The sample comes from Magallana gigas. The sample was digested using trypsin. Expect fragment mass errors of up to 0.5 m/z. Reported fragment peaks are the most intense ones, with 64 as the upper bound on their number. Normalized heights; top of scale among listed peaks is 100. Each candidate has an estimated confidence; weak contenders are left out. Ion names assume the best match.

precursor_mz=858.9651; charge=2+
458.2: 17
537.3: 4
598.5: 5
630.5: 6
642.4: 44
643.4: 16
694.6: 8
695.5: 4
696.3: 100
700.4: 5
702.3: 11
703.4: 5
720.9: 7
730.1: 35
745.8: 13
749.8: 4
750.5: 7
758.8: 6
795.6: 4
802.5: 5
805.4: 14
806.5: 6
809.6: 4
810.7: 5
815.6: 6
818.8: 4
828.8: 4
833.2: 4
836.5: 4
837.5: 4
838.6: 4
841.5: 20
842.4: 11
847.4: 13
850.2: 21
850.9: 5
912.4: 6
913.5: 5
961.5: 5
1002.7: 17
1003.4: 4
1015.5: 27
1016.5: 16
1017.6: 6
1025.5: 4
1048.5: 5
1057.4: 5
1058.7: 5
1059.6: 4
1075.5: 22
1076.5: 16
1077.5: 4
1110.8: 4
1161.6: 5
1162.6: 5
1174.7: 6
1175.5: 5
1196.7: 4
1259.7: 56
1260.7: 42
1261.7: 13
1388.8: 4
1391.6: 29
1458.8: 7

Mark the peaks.
- y6, 642.4
- y7 +Y, 805.4
- y9 +PL, 1015.5
- y11 +PF, 1259.7
- y11++, 630.5
- y12 +E, 1388.8
- y14++ +SQ, 802.5
- b4, 458.2
- b6 +PF, 702.3
- b8 +PL, 912.4
- b9 +Y, 1075.5
- b5-H2O, 537.3
- p-H2O++, 850.2
- y6 13C, 643.4
- b6 13C, 703.4
- y7 13C, 806.5
- y9 13C, 1016.5
- b9 13C, 1076.5
- y11 13C, 1260.7

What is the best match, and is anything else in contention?
* LSQEPFPLYPGEVLK (confident, 99%)

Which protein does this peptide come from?
Major vault protein (CGI_10024475, K1QQR1), residues 94 to 108.